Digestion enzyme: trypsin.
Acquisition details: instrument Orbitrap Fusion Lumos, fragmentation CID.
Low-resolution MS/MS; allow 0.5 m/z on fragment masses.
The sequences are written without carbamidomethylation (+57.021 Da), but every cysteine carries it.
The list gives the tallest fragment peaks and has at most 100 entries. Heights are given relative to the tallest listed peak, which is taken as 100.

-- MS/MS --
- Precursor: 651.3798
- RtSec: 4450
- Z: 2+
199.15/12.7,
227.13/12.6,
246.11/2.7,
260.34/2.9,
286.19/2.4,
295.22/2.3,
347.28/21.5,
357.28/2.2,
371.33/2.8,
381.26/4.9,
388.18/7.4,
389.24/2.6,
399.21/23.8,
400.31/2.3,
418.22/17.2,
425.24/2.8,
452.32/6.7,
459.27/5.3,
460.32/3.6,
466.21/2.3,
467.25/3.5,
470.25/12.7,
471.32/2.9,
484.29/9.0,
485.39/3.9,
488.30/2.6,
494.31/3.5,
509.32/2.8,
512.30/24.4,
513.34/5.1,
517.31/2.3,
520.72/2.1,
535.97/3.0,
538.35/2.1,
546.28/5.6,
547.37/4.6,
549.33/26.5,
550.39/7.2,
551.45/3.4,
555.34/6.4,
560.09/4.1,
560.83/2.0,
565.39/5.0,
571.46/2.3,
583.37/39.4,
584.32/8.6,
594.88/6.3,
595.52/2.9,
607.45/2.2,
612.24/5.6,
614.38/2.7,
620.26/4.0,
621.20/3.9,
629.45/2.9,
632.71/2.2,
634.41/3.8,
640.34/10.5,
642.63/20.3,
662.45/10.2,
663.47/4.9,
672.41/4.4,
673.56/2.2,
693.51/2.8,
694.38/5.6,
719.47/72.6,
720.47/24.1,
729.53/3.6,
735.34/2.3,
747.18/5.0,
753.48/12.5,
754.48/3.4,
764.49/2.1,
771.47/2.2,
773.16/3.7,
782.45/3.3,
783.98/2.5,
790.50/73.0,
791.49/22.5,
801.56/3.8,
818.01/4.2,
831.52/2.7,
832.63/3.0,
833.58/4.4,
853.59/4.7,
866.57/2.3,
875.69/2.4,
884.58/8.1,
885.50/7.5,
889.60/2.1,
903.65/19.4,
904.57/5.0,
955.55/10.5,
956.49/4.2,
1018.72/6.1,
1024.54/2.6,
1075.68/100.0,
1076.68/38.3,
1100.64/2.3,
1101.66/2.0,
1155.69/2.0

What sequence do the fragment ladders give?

The precursor has m/z 651.3798 and charge 2+, which gives a neutral mass of 1300.745 Da.

With water plus a proton (19.018) as the starting point, the y ladder from the C-terminus reads:
y2 260.34: +241.32 = a gap that fits K/Q + L/I (order open)
y3 347.28: +86.94 = S
y4 418.22: +70.94 = A
y5 549.33: +131.11 = M
y6 662.45: +113.12 = L/I
y7 719.47: +57.02 = G
y8 790.50: +71.03 = A
y9 903.65: +113.15 = L/I
y11 1075.68: +172.03 = a gap that fits A + T, or D + G (order open)
Delta mass, final y ion to intact peptide (MH+): 226.07 = a gap that fits E + P, or L/I + L/I (order open)

b ladder (N-terminus first), start = proton (1.007):
b2 227.13: +226.12 = a gap that fits E + P, or L/I + L/I (order open)
b4 399.21: +172.08 = a gap that fits A + T, or D + G (order open)
b5 512.30: +113.09 = L/I
b6 583.37: +71.07 = A
b7 640.34: +56.97 = G
b8 753.48: +113.14 = L/I
b9 884.58: +131.10 = M
b10 955.55: +70.97 = A
b12 1155.69: +200.14 = a gap that fits A + E, or L/I + S, or T + V (order open)
Last b ion to whole peptide (MH+, less water): 128.05 = K/Q

From b 1155.69, y 260.34 and the neutral mass: 113.27 = L/I

Result: <226.12><172.08>LAGLMASL(K/Q), incomplete where a mass is shown. I and L are not distinguished.

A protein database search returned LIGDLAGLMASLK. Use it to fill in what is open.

Gap 226.12 -> LI (226.168)
Gap 172.08 -> GD (172.048)
Total: 1300.742 Da calculated, 1300.745 Da from the precursor.

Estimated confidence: very high
Identified fragments:
| m/z | ion |
|---|---|
| 260.34 | y(2) |
| 347.28 | y(3) |
| 418.22 | y(4) |
| 549.33 | y(5) |
| 662.45 | y(6) |
| 719.47 | y(7) |
| 790.50 | y(8) |
| 903.65 | y(9) |
| 1075.68 | y(11) |
| 227.13 | b(2) |
| 399.21 | b(4) |
| 512.30 | b(5) |
| 583.37 | b(6) |
| 640.34 | b(7) |
| 753.48 | b(8) |
| 884.58 | b(9) |
| 955.55 | b(10) |
| 1155.69 | b(12) |
| 381.26 | b(4)-18 |
| 494.31 | b(5)-18 |
| 565.39 | b(6)-18 |
| 866.57 | b(9)-18 |
| 1024.54 | b(11)-18 |
| 199.15 | a(2) |
| 371.33 | a(4) |
| 484.29 | a(5) |
| 642.63 | prec-18^2 |
| 513.34 | b(5) iso1 |
| 550.39 | y(5) iso1 |
| 584.32 | b(6) iso1 |
| 663.47 | y(6) iso1 |
| 720.47 | y(7) iso1 |
| 754.48 | b(8) iso1 |
| 791.49 | y(8) iso1 |
| 904.57 | y(9) iso1 |
| 956.49 | b(10) iso1 |
| 1076.68 | y(11) iso1 |